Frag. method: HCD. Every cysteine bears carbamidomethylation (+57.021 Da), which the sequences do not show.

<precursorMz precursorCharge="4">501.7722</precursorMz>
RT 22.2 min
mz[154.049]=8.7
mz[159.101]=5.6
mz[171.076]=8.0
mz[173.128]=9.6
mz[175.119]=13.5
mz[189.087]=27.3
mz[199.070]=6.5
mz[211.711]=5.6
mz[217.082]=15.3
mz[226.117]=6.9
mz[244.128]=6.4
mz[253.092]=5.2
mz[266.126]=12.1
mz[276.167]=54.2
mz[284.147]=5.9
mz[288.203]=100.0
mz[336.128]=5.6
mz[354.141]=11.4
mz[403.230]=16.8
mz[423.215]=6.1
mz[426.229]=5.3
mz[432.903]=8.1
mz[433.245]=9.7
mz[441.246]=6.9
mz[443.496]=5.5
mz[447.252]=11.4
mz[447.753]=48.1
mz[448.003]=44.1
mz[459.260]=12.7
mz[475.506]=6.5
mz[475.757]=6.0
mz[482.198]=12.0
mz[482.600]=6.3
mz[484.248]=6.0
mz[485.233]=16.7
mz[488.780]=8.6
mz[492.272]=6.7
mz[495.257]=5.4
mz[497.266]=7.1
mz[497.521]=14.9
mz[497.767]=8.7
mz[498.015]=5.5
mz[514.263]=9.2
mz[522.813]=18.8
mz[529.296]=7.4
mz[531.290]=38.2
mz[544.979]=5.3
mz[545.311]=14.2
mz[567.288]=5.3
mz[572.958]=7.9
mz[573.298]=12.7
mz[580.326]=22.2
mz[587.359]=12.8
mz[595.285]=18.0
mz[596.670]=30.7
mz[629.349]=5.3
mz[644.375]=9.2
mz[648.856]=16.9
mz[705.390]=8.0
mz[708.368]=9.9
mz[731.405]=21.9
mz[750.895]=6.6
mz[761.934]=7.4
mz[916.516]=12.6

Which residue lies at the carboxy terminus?
R (arginine).

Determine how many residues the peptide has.
A total of 17 residues.

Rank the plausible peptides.
SEHQLLHDKGKSIQDLR (confidence 99%)

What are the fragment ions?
{"175.119": "y1", "189.087": "a2", "199.070": "b2-H2O", "217.082": "b2", "244.128": "internal DK", "253.092": "internal HD", "266.126": "internal HQ", "288.203": "y2", "336.128": "b3-H2O", "354.141": "b3", "403.230": "y3", "423.215": "b7^2+", "432.903": "y11^3+", "447.753": "y15^4+", "448.003": "y15^4+ isotope", "482.198": "b4", "497.266": "precursor-H2O^4+", "497.521": "precursor-NH3^4+", "514.263": "y4-NH3", "522.813": "y9^2+", "531.290": "y4", "567.288": "a5", "572.958": "b15^3+", "573.298": "b15^3+ isotope", "580.326": "y10^2+", "595.285": "b5", "596.670": "y15^3+", "644.375": "y5", "648.856": "y11^2+", "705.390": "y12^2+", "708.368": "b6", "731.405": "y6", "761.934": "y13^2+", "916.516": "y8"}